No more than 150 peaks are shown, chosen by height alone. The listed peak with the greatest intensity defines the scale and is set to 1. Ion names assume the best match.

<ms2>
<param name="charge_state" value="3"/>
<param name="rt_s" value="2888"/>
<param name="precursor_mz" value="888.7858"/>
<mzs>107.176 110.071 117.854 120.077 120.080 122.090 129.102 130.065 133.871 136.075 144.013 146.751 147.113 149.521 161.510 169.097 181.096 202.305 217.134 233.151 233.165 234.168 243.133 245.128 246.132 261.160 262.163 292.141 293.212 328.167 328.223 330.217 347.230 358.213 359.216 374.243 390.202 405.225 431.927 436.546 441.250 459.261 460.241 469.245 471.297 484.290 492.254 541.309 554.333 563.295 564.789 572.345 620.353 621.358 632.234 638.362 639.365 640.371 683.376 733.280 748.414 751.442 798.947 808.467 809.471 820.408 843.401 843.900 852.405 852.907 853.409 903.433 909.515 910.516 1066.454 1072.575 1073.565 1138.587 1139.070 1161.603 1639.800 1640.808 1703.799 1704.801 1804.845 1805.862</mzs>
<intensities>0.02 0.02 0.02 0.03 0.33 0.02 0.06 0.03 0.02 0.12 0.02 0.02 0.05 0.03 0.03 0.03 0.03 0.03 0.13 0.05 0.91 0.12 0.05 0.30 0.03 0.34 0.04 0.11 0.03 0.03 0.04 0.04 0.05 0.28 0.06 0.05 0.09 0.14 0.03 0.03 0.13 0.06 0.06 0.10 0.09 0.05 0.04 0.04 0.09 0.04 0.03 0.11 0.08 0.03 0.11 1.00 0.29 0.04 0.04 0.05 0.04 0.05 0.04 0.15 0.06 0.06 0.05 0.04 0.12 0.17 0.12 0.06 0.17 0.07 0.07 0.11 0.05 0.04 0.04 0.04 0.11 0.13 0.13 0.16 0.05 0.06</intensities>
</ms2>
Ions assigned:
  638.362 y6
  233.165 a2
  261.160 b2
  120.080 imm. F
  245.128 int(PF)
  639.365 y6 iso1
  358.213 int(PFI)
  852.907 y16^2+ iso1
  909.515 y9
  1704.801 y16 iso1
  808.467 y8
  405.225 int(IPGH)
  1703.799 y16
  217.134 int(PF-CO)
  1640.808 y16-CH4SO iso1
  852.405 y16^2+
  136.075 imm. Y
  234.168 a2 iso1
  853.409 y16^2+ iso2
  1639.800 y16-CH4SO
  632.234 int(PASM[Oxidation]ND)
  292.141 int(PGH)
  1072.575 y10
  572.345 int(PFILT)
  469.245 b4-H2O
  471.297 int(PFIL)
  390.202 b3
  620.353 y6-H2O
  910.516 y9 iso1
  809.471 y8 iso1
  359.216 int(PFI) iso1
  820.408 y16-CH4SO^2+
  1805.862 y17 iso1
  129.102 y1-H2O
  347.230 y3
  484.290 y4
  243.133 int(IE)
  751.442 y7
  1804.845 y17
  843.401 y16-H2O^2+
  147.113 y1
  374.243 int(FIL)
  843.900 y16-H2O^2+ iso1
  328.223 int(ILT)
  640.371 y6 iso2
  492.254 int(PGHLS)
  262.163 b2 iso1
  541.309 y5
  246.132 int(PF) iso1
  621.358 y6-H2O iso1
  169.097 int(PA)
  110.071 imm. H
Possible sequences:
1) FIEPFILTPASM[Oxidation]NDYTGIPGHLSK | 0.98
Molecular formula: C123H186N28O36S
Share of listed intensity explained: 84%
Cleavages seen: 13 of 23
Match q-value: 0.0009
Peptide ends: one end was not made by the enzyme
Residues the ladder does not order: F1-I2, P4-L7, P9-D14, L22-S23

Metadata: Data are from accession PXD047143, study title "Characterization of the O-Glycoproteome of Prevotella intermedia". Species of origin: Prevotella intermedia ATCC 25611 = DSM 20706. Sample conditions: strain: ATCC 25611. Proteins were digested with trypsin. MS/MS acquired on Orbitrap Fusion Lumos.